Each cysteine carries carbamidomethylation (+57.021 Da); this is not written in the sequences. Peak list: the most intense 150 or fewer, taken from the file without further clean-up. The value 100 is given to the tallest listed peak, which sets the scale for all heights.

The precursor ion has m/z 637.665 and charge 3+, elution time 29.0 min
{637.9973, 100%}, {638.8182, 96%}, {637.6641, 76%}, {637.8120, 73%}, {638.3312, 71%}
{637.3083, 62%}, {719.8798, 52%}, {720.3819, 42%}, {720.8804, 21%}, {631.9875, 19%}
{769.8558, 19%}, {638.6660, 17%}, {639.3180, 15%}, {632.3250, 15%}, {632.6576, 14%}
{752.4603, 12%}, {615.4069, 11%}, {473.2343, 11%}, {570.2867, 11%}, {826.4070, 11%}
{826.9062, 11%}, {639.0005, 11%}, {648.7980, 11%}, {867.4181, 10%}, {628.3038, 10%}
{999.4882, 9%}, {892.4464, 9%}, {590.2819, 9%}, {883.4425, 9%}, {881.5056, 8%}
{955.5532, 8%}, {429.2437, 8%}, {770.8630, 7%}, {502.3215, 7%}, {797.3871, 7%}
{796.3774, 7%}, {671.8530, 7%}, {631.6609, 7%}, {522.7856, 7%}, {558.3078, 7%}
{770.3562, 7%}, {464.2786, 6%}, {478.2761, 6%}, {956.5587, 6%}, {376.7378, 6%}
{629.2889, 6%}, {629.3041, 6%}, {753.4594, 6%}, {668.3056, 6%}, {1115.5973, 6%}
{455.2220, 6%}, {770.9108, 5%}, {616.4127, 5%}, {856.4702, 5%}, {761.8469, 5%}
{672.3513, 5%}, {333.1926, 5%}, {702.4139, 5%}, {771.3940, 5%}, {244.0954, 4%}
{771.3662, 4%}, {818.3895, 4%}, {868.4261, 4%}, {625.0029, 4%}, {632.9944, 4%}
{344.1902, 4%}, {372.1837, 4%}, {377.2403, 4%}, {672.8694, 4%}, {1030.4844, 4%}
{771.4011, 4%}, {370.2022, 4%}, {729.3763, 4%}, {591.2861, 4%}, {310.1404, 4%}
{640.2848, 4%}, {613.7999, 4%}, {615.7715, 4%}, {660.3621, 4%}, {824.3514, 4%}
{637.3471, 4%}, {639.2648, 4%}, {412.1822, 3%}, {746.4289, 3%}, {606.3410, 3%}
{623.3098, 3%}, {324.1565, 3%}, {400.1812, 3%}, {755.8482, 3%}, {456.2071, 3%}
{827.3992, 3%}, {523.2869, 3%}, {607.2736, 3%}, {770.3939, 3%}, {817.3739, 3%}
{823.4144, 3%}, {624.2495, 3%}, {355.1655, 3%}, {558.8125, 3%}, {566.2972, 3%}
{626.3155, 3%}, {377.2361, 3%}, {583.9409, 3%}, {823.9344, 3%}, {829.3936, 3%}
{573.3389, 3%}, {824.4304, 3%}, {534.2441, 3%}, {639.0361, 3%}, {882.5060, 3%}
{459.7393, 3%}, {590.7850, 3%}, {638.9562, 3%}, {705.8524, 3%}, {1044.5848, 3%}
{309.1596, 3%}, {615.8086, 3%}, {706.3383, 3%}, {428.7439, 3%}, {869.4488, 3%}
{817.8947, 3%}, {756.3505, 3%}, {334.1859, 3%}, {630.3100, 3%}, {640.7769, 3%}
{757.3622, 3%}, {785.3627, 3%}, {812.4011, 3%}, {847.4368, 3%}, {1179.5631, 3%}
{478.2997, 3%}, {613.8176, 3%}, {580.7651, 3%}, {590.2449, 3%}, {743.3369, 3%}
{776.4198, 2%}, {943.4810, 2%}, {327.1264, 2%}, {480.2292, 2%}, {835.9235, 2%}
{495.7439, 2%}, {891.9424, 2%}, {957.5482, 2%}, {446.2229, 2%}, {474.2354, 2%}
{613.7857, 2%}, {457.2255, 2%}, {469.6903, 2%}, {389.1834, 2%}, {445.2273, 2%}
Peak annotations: 502.3215 is y4 | 615.4069 is y5 | 752.4603 is y6 | 376.7378 is y6^2+ | 881.5056 is y7 | 1044.5848 is y8 | 522.7856 is y8^2+ | 1115.5973 is y9 | 558.3078 is y9^2+ | 719.8798 is y12^2+ | 770.3939 is y13^2+ | 891.9424 is y15^2+ | 372.1837 is b3 | 473.2343 is b4 | 570.2867 is b5 | 796.3774 is b7 | 867.4181 is b8 | 1030.4844 is b9 | 648.7980 is b11^2+ | 769.8558 is b13^2+ | 826.4070 is b14^2+ | 613.8176 is y10-H2O^2+ | 883.4425 is y15-NH3^2+ | 355.1655 is b3-NH3 | 455.2220 is b4-H2O | 456.2071 is b4-NH3 | 640.2848 is b11-NH3^2+ | 817.8947 is b14-NH3^2+ | 344.1902 is a3 | 631.6609 is precursor-H2O^3+ | 631.9875 is precursor-NH3^3+ | 637.6641 is precursor^3+ | 324.1565 is internal PPE | 590.2449 is internal PEAYE | 377.2361 is y6^2+ iso1 | 377.2403 is y6^2+ iso1 | 474.2354 is b4 iso1 | 523.2869 is y8^2+ iso1 | 558.8125 is y9^2+ iso1 | 616.4127 is y5 iso1 | 632.3250 is precursor-NH3^3+ iso1 | 632.6576 is precursor-NH3^3+ iso2 | 632.9944 is precursor-NH3^3+ iso3 | 637.9973 is precursor^3+ iso1 | 638.3312 is precursor^3+ iso2 | 638.6660 is precursor^3+ iso3 | 720.3819 is y12^2+ iso1 | 720.8804 is y12^2+ iso2 | 753.4594 is y6 iso1 | 770.3562 is b13^2+ iso1 | 770.8630 is b13^2+ iso2 | 771.3662 is b13^2+ iso3 | 797.3871 is b7 iso1 | 818.3895 is b14-NH3^2+ iso1 | 826.9062 is b14^2+ iso1 | 868.4261 is b8 iso1 | 882.5060 is y7 iso1
Proposed peptide: KNETPPEAYEHLELLK
Probability: 0.99
Modifications: none
Share of listed intensity explained: 55%
Bond coverage: 12 of 15
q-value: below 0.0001

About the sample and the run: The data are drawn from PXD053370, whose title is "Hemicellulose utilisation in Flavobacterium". Sample species: Flavobacterium sp. F52. Experimental condition: strain: DSM2064 (UW101); material: whole cells; medium: minimal A medium with glucose. Proteins were digested with trypsin. The instrument in this experiment was Orbitrap Fusion.